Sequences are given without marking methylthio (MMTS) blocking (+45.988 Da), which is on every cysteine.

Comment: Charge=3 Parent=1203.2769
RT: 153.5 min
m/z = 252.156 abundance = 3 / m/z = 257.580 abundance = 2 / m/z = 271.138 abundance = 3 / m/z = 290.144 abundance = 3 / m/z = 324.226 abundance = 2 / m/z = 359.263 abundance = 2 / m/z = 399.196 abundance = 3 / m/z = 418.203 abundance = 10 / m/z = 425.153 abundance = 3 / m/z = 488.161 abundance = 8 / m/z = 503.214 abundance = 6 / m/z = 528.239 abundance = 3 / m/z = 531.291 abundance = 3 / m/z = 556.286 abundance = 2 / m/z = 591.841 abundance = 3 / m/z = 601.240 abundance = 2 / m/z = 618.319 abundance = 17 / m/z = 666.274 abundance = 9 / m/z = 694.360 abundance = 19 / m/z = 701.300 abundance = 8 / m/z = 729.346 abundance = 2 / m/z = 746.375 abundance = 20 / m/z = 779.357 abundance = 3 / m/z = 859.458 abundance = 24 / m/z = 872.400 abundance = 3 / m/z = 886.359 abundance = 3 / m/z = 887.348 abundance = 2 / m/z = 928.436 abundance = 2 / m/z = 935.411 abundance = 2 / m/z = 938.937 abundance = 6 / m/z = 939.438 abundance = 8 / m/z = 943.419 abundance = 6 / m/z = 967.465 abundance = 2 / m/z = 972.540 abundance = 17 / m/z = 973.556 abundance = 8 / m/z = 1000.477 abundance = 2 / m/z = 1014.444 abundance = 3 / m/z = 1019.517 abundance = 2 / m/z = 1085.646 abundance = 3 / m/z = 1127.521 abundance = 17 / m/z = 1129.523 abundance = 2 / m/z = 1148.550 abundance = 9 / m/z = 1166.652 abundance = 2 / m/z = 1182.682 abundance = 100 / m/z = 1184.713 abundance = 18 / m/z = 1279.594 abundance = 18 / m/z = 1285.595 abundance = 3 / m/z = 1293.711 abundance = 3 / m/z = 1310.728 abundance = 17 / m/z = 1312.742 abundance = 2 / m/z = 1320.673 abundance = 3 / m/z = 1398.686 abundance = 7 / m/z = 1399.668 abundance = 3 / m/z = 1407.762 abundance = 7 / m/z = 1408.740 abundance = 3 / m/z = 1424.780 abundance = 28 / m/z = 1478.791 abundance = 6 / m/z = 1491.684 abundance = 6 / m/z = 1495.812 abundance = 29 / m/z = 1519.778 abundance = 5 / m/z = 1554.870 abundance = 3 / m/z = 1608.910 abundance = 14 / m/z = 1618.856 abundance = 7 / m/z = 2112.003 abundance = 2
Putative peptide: (ac)-AARPQQPPMEMPDLSNAIVAQDEM(ox)GRPFIIVK [0.90]
Calculated monoisotopic mass: 3606.7997 Da
Error: +2.5 ppm
Matched intensity: 16%
Backbone bonds with an ion: 10 of 31
Protein match: T-complex protein 1 subunit epsilon (CCT5, P40413)
Location: 2-33
Species: Saccharomyces cerevisiae
Residues the ladder does not order: A1-Q6, P7-M9, P12-D13, L14-A17, A20-Q21, D22-I29, I30-K32
Ions assigned: y(3) = 359.26, b(6) = 694.36, b(17)++ = 938.94, b(17)++ M+1 = 939.44, b(9) = 1019.52, b(10) = 1148.55, b(11) = 1279.59, y(11) = 1320.67, b(13) = 1491.68, y(13) = 1519.78, y(14)-CH4SO = 1554.87, y(14) = 1618.86

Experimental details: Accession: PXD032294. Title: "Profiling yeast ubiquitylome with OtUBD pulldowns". Sample origin: Saccharomyces cerevisiae. Recorded for this sample: material: whole cell lysate, affinity pulldown eluate; medium: YPD; time: mid-exponential phase. enzyme=trypsin. Note that the instrument was Q Exactive.